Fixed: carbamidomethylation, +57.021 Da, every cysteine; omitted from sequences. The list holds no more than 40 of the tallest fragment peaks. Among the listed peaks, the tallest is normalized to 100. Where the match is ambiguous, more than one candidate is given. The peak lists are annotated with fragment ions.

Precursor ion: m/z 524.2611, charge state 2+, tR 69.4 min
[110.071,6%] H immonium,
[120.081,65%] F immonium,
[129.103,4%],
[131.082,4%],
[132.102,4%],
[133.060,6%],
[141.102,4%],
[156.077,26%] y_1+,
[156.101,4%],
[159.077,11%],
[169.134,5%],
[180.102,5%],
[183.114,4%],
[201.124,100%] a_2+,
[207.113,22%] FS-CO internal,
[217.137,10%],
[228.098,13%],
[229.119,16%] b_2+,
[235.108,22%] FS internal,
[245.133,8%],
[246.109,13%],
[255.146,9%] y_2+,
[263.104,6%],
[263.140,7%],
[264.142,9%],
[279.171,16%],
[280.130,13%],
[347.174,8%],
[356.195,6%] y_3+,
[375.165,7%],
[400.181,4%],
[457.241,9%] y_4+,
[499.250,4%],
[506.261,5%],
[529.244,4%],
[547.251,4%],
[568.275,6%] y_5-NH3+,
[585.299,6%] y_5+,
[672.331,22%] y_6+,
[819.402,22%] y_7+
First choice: DIFSQTTVH
Probability: 0.99
Runners-up: none found
Precursor error: +4.2 ppm
Explained intensity: 65%
Cleavages seen: 7 of 8
Organism: Danio rerio

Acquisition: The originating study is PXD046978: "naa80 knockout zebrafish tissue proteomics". This one is from Danio rerio. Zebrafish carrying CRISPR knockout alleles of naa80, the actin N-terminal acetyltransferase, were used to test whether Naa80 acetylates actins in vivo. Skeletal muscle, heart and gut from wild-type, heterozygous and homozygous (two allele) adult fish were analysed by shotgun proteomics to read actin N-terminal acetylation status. Sample conditions: material: gut; genotype: wild type. Digestion of the proteins employed trypsin. Fragmentation was carried out by HCD, with Orbitrap Exploris 480 as the instrument.